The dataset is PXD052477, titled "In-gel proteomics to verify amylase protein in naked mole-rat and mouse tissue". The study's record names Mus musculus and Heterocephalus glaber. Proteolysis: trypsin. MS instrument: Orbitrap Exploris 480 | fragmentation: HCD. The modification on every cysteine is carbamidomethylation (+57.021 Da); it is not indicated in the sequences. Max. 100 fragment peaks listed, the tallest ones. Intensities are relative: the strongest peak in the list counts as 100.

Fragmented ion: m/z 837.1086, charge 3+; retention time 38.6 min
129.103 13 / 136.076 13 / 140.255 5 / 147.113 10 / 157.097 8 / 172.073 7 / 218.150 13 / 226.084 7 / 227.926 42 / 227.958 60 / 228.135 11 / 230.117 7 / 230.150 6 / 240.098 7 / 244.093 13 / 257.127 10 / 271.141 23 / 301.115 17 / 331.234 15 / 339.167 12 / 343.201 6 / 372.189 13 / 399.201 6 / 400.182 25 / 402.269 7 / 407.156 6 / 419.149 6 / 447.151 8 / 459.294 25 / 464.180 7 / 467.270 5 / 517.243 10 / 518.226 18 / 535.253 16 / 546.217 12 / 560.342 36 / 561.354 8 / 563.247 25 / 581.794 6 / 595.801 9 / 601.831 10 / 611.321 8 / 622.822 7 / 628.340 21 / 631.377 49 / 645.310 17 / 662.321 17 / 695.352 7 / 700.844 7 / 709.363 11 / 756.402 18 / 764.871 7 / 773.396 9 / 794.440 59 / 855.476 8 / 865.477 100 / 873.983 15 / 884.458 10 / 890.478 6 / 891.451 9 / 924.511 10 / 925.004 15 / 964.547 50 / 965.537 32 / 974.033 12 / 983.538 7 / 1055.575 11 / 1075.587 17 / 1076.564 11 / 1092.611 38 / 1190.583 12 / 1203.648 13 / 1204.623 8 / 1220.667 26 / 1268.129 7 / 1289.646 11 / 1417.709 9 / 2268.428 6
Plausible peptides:
* VGNEYVTKGQNVQQVAYATGALAK - 99%
Modifications: none
Precursor mass error: +2.7 ppm
Explained intensity: 73%
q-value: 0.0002
Protein: Myosin-6 (GW7_06150, G5ASL9)
Protein positions: 399-422
Precursor neutral mass: 2508.304 Da
Residues the ladder does not order: V1-G2, G9-N11
Ions assigned: 129.103 (a2), 136.076 (imm. Y), 147.113 (y1), 157.097 (b2), 172.073 (int. GN), 218.150 (y2), 226.084 (int. NE-18), 228.135 (int. VQ), 230.150 (y5^2), 244.093 (int. NE), 257.127 (int. QQ), 271.141 (b3), 301.115 (int. GNE), 331.234 (y3), 343.201 (int. TGAL), 372.189 (a4), 399.201 (int. GQNV), 400.182 (b4), 402.269 (y4), 407.156 (int. NEY), 459.294 (y5), 464.180 (int. GNEY), 535.253 (a5), 546.217 (b5-17), 560.342 (y6), 563.247 (b5), 595.801 (b11^2), 601.831 (y12-18^2), 631.377 (y7), 662.321 (b6), 700.844 (b13-17^2), 709.363 (b13^2), 764.871 (b14-17^2), 773.396 (b14^2), 794.440 (y8), 865.477 (y9), 873.983 (y17^2), 891.451 (b8), 924.511 (y18^2), 925.004 (y18^2 isotope), 964.547 (y10), 965.537 (y19-17^2), 974.033 (y19^2), 1055.575 (y20^2), 1075.587 (y11-17), 1092.611 (y11), 1190.583 (b11), 1203.648 (y12-17), 1220.667 (y12), 1289.646 (b12), 1417.709 (b13)